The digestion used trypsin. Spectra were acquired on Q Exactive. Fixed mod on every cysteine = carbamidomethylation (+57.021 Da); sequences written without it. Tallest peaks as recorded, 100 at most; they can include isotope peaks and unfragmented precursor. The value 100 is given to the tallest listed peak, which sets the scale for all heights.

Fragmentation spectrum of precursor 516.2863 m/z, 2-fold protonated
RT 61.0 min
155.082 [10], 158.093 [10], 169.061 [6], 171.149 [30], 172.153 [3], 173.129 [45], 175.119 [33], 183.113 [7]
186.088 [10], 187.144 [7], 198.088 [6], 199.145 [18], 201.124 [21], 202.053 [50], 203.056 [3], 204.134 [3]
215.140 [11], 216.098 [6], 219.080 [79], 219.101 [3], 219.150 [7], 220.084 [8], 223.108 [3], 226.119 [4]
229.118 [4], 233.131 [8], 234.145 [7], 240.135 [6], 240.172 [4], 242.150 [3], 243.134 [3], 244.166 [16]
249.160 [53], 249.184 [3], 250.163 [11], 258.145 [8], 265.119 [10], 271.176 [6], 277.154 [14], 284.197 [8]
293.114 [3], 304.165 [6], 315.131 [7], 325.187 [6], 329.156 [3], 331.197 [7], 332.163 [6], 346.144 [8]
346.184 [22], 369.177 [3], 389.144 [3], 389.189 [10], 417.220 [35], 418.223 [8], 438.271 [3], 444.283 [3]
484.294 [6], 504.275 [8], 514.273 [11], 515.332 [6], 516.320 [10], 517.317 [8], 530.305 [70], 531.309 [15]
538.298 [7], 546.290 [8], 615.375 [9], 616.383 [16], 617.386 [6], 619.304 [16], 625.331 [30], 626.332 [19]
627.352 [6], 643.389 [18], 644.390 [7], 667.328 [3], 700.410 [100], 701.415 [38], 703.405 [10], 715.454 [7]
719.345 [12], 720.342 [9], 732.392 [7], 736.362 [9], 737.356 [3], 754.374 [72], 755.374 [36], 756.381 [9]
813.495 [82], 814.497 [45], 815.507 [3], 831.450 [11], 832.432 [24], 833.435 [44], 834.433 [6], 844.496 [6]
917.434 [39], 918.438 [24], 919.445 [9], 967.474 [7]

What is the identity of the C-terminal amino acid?
Arginine, written R.

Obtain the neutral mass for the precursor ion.
The neutral mass is 1030.558 Da, from (m/z − 1.00728) × 2.

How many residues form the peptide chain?
Its length is 11 residues.

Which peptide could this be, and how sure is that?
AM[+15.9949]IGIIAGGGR - 99%

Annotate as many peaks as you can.
175.119 [y1], 346.184 [y4], 417.220 [y5], 530.305 [y6], 643.389 [y7], 700.410 [y8], 813.495 [y9], 219.080 [b2], 332.163 [b3], 389.189 [b4], 158.093 [y1-NH3], 329.156 [y4-NH3], 155.082 [b2-CH4SO], 325.187 [b4-CH4SO], 438.271 [b5-CH4SO], 304.165 [a3], 186.088 [int. AGG], 242.150 [int. IAG], 284.197 [int. IGI], 220.084 [b2 iso1], 418.223 [y5 iso1], 531.309 [y6 iso1], 644.390 [y7 iso1], 701.415 [y8 iso1], 814.497 [y9 iso1], 815.507 [y9 iso2]

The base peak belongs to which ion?
The signal at m/z 700.410 corresponds to y8, namely the last 8 residues (GIIAGGGR), charge 1+.

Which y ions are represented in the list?
y1, y4, y5, y6, y7, y8 and y9.

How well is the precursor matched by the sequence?
Referenced to the computed m/z of 516.2870, the error is -1.3 ppm.